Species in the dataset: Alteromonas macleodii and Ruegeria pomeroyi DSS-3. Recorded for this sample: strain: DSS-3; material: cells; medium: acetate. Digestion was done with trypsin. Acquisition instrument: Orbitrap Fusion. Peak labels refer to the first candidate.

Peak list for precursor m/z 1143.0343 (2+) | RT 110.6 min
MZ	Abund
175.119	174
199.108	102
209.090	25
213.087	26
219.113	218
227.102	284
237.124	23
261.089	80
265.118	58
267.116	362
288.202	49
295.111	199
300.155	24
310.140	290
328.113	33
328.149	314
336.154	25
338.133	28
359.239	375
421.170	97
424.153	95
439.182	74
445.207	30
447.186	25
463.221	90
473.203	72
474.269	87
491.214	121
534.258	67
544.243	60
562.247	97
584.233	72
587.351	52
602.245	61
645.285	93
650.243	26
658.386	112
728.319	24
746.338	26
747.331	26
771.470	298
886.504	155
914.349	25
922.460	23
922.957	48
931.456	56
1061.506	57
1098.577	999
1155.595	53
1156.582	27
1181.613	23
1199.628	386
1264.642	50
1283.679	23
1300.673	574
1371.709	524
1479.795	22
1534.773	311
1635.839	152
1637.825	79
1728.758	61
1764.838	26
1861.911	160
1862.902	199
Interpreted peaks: y1 = 175.12, y2 = 288.20, y3 = 359.24, y4 = 474.27, y5 = 587.35, y6 = 658.39, y7 = 771.47, y8 = 886.50, y10 = 1098.58, y11 = 1199.63, y12 = 1300.67, y13 = 1371.71, y14 = 1534.77, y17 = 1861.91, y17^2+ = 931.46, y19^2+ = 1061.51, b2 = 295.11, b3 = 424.15, b5 = 650.24, b7 = 914.35, y11-H2O = 1181.61, y17-H2O^2+ = 922.46, y17-NH3^2+ = 922.96, a2 = 267.12, TP internal = 199.11, EP-H2O internal = 209.09, PD internal = 213.09, EP internal = 227.10, TY-CO internal = 237.12, ME internal = 261.09, TY internal = 265.12, TTP internal = 300.16, PET-H2O internal = 310.14, PDD internal = 328.11, PET internal = 328.15, TYA internal = 336.15, PETY internal = 491.21, PETYA internal = 562.25, y17 13C = 1862.90
Call: YMEPETYATTPDDIALDAIR (near certain, 99%)
PTMs: none
Calculated mass: 2284.0569 Da
Precursor error: -1.3 ppm
Matched intensity: 82%
Bonds covered: 17 of 19
Organism: Ruegeria pomeroyi
Precursor neutral mass: 2284.054 Da
Stretches of unproven order: P4-E5, P11-D12